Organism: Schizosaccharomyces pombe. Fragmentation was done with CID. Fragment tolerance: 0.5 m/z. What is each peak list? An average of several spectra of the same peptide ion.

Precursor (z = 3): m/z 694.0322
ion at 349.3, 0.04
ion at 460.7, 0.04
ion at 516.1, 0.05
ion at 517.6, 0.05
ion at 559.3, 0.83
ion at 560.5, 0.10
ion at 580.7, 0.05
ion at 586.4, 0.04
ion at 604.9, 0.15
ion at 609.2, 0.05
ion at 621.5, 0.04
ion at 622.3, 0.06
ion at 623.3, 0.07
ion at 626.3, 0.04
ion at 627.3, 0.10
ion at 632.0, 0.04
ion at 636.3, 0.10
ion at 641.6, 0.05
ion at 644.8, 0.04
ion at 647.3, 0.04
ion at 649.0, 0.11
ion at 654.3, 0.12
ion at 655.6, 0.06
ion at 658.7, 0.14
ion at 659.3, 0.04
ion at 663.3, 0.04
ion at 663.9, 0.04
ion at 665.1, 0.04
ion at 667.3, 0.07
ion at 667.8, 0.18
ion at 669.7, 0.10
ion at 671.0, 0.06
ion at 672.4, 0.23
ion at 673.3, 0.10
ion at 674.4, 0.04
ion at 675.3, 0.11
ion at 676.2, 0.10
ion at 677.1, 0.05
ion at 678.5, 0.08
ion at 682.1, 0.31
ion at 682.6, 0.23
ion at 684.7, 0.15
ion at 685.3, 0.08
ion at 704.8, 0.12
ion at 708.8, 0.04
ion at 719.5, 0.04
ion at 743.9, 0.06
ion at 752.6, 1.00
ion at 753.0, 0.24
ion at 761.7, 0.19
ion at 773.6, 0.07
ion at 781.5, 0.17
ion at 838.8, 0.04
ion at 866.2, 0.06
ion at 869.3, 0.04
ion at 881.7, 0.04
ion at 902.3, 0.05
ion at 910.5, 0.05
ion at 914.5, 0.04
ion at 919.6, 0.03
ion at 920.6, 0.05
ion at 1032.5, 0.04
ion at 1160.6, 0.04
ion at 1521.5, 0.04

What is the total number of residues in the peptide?
It contains 19 residues.

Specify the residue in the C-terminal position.
Arginine, R.

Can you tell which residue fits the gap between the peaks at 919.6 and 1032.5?
A residue mass of 113.1, that of leucine or isoleucine (L/I), matches the observed gap of 112.9.

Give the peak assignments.
349.3 (y3 +SSR), 559.3 (y5 +PL), 672.4 (y6 +L), 773.6 (y7 +T), 920.6 (y8 +F), 647.3 (b6), 919.6 (b9 +TNG), 1032.5 (b10 +L), 1160.6 (b11 +Q), 704.8 (b13(2+) +FT), 761.7 (b14(2+) +L), 752.6 (b14-H2O(2+)), 654.3 (b12(2+) or y6-H2O), 673.3 (y6 isotope)

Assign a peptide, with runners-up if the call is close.
1. YAANNLTNGLQFTLPLSSR | 0.99

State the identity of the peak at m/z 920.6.
m/z 920.6 is due to y8, that is, the last 8 residues (FTLPLSSR), charge 1+.

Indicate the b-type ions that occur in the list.
b6, b9, b10, b11, b13 and b14.

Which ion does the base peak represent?
Identity of m/z 752.6: b14-H2O(2+) - the first 14 residues (YAANNLTNGLQFTL), charge 2+ after loss of water.